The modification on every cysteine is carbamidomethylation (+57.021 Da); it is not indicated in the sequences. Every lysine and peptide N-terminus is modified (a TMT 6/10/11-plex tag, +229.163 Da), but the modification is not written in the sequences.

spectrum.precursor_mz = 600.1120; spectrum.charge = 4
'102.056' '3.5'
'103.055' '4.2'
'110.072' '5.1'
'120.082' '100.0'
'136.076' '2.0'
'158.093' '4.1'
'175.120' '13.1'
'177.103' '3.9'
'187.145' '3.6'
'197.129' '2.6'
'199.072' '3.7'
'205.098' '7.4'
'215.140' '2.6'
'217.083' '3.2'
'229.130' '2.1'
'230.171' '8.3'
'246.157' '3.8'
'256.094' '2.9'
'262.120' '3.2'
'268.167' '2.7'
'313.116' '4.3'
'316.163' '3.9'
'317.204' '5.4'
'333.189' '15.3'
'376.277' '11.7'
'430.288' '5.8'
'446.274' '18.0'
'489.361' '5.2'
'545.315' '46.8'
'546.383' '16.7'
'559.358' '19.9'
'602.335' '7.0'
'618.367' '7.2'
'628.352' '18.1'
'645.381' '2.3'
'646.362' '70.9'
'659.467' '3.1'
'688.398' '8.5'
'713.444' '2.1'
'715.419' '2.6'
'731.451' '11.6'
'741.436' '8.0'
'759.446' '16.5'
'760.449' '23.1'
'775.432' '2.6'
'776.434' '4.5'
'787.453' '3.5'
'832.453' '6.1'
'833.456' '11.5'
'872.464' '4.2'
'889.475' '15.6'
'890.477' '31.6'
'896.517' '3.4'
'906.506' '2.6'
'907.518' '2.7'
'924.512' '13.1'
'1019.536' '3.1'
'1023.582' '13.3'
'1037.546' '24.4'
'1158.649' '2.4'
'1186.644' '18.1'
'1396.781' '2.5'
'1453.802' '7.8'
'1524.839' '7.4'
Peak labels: 376.277 is y1, 489.361 is y2, 546.383 is y3, 659.467 is y4, 787.453 is b5, 924.512 is b6, 1023.582 is b7, 1186.644 is b8, 1396.781 is b10, 1453.802 is b11, 1524.839 is b12, 906.506 is b6-H2O, 896.517 is a6, 1158.649 is a8, 110.072 is immonium H, 136.076 is immonium Y, 230.171 is tag ion
Ranked matches:
- TLNQTHVYPLGALTLGLK	0.99
Modified residues: only the fixed ones | Backbone bonds with an ion: 11 of 17 | Precursor neutral mass: 2396.419 Da

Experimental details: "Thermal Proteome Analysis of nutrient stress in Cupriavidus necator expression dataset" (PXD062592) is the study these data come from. Biological source: Cupriavidus necator H16. Sample details: strain: H16; material: cells. Enzyme used for proteolysis: trypsin. Analysis was carried out on Q Exactive. Where isotope peaks gave a fragment's charge, it was converted to its singly charged m/z.